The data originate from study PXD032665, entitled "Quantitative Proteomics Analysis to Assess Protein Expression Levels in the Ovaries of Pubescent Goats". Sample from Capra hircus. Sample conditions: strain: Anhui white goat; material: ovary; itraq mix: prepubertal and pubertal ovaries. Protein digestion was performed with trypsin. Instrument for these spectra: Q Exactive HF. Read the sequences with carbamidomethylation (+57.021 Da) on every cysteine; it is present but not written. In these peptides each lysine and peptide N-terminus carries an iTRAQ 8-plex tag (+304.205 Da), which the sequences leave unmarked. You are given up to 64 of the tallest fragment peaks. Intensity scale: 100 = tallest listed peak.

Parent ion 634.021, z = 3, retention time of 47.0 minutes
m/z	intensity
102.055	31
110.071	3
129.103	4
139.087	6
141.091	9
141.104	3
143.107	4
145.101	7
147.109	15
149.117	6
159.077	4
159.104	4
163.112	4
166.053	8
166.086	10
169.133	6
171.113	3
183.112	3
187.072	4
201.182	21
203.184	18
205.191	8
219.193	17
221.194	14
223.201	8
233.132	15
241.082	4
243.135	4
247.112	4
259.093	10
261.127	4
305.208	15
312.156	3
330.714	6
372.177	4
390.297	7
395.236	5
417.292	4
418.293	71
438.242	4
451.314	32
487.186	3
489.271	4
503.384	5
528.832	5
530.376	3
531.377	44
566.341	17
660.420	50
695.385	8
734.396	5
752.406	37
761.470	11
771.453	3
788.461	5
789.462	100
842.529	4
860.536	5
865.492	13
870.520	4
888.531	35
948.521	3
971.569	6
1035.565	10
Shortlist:
1) LIEEVM(ox)IGEDK: high
Calculated monoisotopic mass: 1899.0484 Da | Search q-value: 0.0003
Fragment ions: imm E = 102.055, GE-CO internal = 159.077, IG internal = 171.113, GE internal = 187.072, M(ox)I-CO internal = 233.132, EE-H2O internal = 241.082, IE internal = 243.135, VM(ox) internal = 247.112, EE internal = 259.093, M(ox)I internal = 261.127, tag ion = 305.208, IEE internal = 372.177, a1 = 390.297, b1 = 418.293, y1 = 451.314, a2 = 503.384, b2 = 531.377, y2 = 566.341, b3 = 660.420, y3 = 695.385, y4-H2O = 734.396, y4 = 752.406, a4 = 761.470, b4-H2O = 771.453, b4 = 789.462, a5 = 860.536, y5 = 865.492, b5-H2O = 870.520, b5 = 888.531, y6-CH4SO = 948.521, b6-CH4SO = 971.569, b6 = 1035.565